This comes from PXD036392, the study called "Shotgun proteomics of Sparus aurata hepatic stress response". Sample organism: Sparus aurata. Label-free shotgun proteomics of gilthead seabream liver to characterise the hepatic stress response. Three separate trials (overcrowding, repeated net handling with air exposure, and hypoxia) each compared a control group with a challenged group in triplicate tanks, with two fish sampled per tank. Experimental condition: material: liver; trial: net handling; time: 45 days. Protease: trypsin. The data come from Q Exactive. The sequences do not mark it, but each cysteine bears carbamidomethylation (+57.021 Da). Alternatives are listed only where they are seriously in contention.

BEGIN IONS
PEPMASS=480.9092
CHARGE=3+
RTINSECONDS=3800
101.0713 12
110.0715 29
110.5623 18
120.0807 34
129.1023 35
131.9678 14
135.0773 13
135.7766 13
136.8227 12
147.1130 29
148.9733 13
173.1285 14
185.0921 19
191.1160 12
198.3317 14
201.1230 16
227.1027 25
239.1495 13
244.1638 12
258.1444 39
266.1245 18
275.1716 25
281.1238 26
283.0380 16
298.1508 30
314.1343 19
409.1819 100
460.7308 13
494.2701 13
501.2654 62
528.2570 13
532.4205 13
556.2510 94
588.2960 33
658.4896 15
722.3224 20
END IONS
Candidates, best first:
#1 [+42.0106]-THQFPSLSPEQK	99%
Calculated mass: 1439.7045 Da | Precursor error: +0.9 ppm | Cleavages seen: 7 of 11 | Source protein: Fructose-bisphosphate aldolase B (aldob, P53447) | Protein positions: 2-13 | Order taken from the database: T1-H2, P5-L7, P9-E10
Matched peaks: [(101.07, "immonium Q"), (110.07, "immonium H"), (120.08, "immonium F"), (129.10, "y1-H2O"), (147.11, "y1"), (173.13, "internal SL-CO"), (185.09, "internal PS"), (201.12, "internal SL"), (227.10, "internal PE"), (258.14, "y2-NH3"), (266.12, "internal HQ"), (275.17, "y2"), (281.12, "b2"), (314.13, "internal SPE"), (409.18, "b3"), (501.27, "y4"), (528.26, "a4"), (556.25, "b4"), (588.30, "y5"), (722.32, "b6-H2O")]